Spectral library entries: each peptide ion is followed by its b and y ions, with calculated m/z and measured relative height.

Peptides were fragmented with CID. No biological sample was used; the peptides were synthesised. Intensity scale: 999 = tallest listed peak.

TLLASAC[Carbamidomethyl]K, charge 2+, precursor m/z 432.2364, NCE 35
147.11; 5 "y(1)"
215.14; 398 "b(2)"
233.11; 1 "y(4)++"
307.14; 8 "y(2)"
325.17; 45 "y(6)++"
328.22; 143 "b(3)"
378.18; 30 "y(3)"
381.71; 15 "y(7)++"
399.26; 71 "b(4)"
465.21; 133 "y(4)"
486.29; 15 "b(5)"
536.25; 306 "y(5)"
557.33; 4 "b(6)"
649.33; 999 "y(6)"
717.36; 11 "b(7)"
762.42; 5 "y(7)"

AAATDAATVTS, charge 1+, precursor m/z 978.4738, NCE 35
315.17; 5 "b(4)"
407.21; 2 "y(4)"
430.19; 40 "b(5)"
478.25; 4 "y(5)"
501.23; 67 "b(6)"
549.29; 17 "y(6)"
572.27; 154 "b(7)"
664.31; 8 "y(7)"
673.32; 230 "b(8)"
765.36; 27 "y(8)"
772.38; 999 "b(9)"
836.40; 26 "y(9)"
873.43; 512 "b(10)"
907.44; 6 "y(10)"

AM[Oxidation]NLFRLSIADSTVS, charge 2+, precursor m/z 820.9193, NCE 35
306.17; 11 "y(3)"
333.12; 9 "b(3)"
393.20; 61 "y(4)"
431.73; 5 "b(7)++"
446.21; 56 "b(4)"
475.25; 37 "b(8)++"
508.22; 38 "y(5)"
531.79; 33 "b(9)++"
567.31; 66 "b(10)++"
579.26; 231 "y(6)"
593.28; 53 "b(5)"
598.32; 14 "y(11)++"
624.82; 288 "b(11)++"
654.86; 52 "y(12)++"
668.34; 242 "b(12)++"
692.35; 194 "y(7)"
711.88; 300 "y(13)++"
718.86; 189 "b(13)++"
749.38; 157 "b(6)"
768.40; 700 "b(14)++"
779.38; 95 "y(8)"
785.40; 23 "y(14)++"
862.46; 261 "b(7)"
892.46; 33 "y(9)"
949.49; 238 "b(8)"
1048.56; 105 "y(10)"
1062.58; 999 "b(9)"
1133.61; 444 "b(10)"
1195.63; 74 "y(11)"
1248.64; 327 "b(11)"
1308.72; 10 "y(12)"
1335.67; 115 "b(12)"
1422.76; 40 "y(13)"
1436.72; 46 "b(13)"

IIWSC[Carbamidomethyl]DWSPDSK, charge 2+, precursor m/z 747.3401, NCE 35
227.18; 41 "b(2)"
234.14; 76 "y(2)"
349.17; 22 "y(3)"
413.25; 65 "b(3)"
417.69; 11 "y(7)++"
446.22; 398 "y(4)"
497.70; 18 "y(8)++"
500.29; 67 "b(4)"
533.26; 398 "y(5)"
541.22; 31 "y(9)++"
634.26; 999 "y(10)++"
660.32; 62 "b(5)"
690.80; 70 "y(11)++"
719.34; 187 "y(6)"
775.34; 79 "b(6)"
834.36; 142 "y(7)"
961.42; 221 "b(7)"
994.39; 160 "y(8)"
1048.46; 263 "b(8)"
1081.43; 341 "y(9)"
1145.51; 12 "b(9)"
1260.54; 50 "b(10)"
1267.50; 527 "y(10)"
1347.57; 37 "b(11)"
1380.59; 9 "y(11)"

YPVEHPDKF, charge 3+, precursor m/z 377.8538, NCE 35
166.09; 14 "y(1)"
205.11; 1 "y(3)++"
253.63; 141 "y(4)++"
261.12; 34 "b(2)"
294.18; 10 "y(2)"
313.65; 38 "b(5)++"
322.16; 13 "y(5)++"
360.19; 15 "b(3)"
386.68; 9 "y(6)++"
409.21; 4 "y(3)"
419.69; 3 "b(7)++"
436.22; 295 "y(7)++"
483.74; 9 "b(8)++"
484.75; 999 "y(8)++"
489.23; 9 "b(4)"
506.26; 58 "y(4)"
626.29; 36 "b(5)"
643.32; 12 "y(5)"
723.35; 1 "b(6)"
772.36; 11 "y(6)"
838.37; 1 "b(7)"
871.43; 2 "y(7)"

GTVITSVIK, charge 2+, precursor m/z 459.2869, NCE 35
147.11; 62 "y(1)"
159.08; 107 "b(2)"
258.14; 145 "b(3)"
260.20; 52 "y(2)"
274.18; 1 "y(5)++"
330.72; 9 "y(6)++"
359.27; 53 "y(3)"
371.23; 407 "b(4)"
380.25; 693 "y(7)++"
430.78; 45 "y(8)++"
446.30; 279 "y(4)"
472.28; 120 "b(5)"
547.34; 746 "y(5)"
559.31; 46 "b(6)"
658.38; 29 "b(7)"
660.43; 999 "y(6)"
759.50; 499 "y(7)"
771.46; 148 "b(8)"

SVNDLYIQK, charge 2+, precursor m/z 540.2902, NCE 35
187.11; 157 "b(2)"
275.17; 56 "y(2)"
276.16; 6 "y(4)++"
301.15; 36 "b(3)"
388.26; 128 "y(3)"
390.22; 1 "y(6)++"
416.18; 68 "b(4)"
447.24; 214 "y(7)++"
496.77; 20 "y(8)++"
529.26; 95 "b(5)"
551.32; 270 "y(4)"
664.40; 118 "y(5)"
692.33; 70 "b(6)"
779.43; 150 "y(6)"
805.41; 57 "b(7)"
893.47; 999 "y(7)"
933.47; 85 "b(8)"
992.54; 1 "y(8)"

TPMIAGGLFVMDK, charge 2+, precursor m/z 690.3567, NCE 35
199.11; 6 "b(2)"
262.14; 33 "y(2)"
330.15; 130 "b(3)"
393.18; 79 "y(3)"
405.21; 3 "y(7)++"
443.23; 190 "b(4)"
469.24; 22 "y(9)++"
492.25; 68 "y(4)"
514.27; 169 "b(5)"
571.29; 38 "b(6)"
591.31; 109 "y(11)++"
628.31; 34 "b(7)"
639.32; 222 "y(5)"
639.83; 222 "y(12)++"
741.40; 47 "b(8)"
752.40; 33 "y(6)"
809.42; 115 "y(7)"
866.44; 608 "y(8)"
888.46; 39 "b(9)"
937.48; 999 "y(9)"
987.53; 69 "b(10)"
1050.57; 221 "y(10)"
1118.57; 41 "b(11)"
1181.61; 129 "y(11)"
1233.60; 40 "b(12)"
1278.66; 2 "y(12)"